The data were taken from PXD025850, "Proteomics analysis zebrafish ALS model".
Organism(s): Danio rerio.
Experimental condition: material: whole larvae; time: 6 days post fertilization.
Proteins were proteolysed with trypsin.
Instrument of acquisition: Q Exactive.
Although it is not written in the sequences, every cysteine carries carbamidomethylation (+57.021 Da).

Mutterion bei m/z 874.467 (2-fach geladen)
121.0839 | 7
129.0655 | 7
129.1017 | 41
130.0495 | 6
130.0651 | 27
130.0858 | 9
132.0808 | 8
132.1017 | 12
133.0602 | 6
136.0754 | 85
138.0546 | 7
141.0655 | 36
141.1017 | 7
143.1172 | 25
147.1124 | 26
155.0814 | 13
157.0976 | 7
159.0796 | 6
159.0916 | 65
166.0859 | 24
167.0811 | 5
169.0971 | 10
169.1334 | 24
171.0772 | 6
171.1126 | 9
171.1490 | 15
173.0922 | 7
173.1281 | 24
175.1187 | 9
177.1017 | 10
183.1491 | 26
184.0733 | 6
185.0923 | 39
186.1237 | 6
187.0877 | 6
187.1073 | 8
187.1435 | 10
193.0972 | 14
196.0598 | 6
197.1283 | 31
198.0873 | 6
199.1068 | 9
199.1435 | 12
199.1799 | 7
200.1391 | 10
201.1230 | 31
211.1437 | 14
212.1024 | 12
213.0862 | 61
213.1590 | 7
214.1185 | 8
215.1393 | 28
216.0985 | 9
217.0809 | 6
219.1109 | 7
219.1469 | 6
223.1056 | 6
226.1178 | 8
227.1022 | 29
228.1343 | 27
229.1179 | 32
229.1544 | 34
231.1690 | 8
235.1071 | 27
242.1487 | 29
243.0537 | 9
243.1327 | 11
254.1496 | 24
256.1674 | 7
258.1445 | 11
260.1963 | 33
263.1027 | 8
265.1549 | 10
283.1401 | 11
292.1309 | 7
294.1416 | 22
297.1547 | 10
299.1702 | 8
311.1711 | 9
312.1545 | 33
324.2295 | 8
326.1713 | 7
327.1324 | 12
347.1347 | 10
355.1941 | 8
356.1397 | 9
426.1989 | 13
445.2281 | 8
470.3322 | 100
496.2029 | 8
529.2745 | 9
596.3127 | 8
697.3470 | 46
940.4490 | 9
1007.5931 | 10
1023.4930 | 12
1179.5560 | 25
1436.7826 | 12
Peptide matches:
1) DPVGGSVEYQFVPILK: probable
Monoisotopic mass: 1746.9192 Da | Cleavages seen: 7 of 15 | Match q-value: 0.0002 | Source protein: Ryanodine receptor 3 isoform X1 (ryr3, A0A8M3ALN1) | Measured neutral mass: 1746.919 Da | Stretches of unproven order: D1-P2, S6-E8, Y9-V12, P13-I14
Ion assignments: 470.3322 [y4]; 136.0754 [Imm-Y]; 213.0862 [b2]; 129.1017 [y1-H2O]; 185.0923 [a2]; 260.1963 [y2]; 312.1545 [b3]; 147.1124 [y1]; 254.1496 [PVG internal]; 294.1416 [b3-H2O]; 426.1989 [b5]; 1436.7826 [y13]; 1007.5931 [y8]; 130.0858 [y1-NH3]; 311.1711 [PVGG internal]; 214.1185 [VGG internal]; 324.2295 [PIL internal]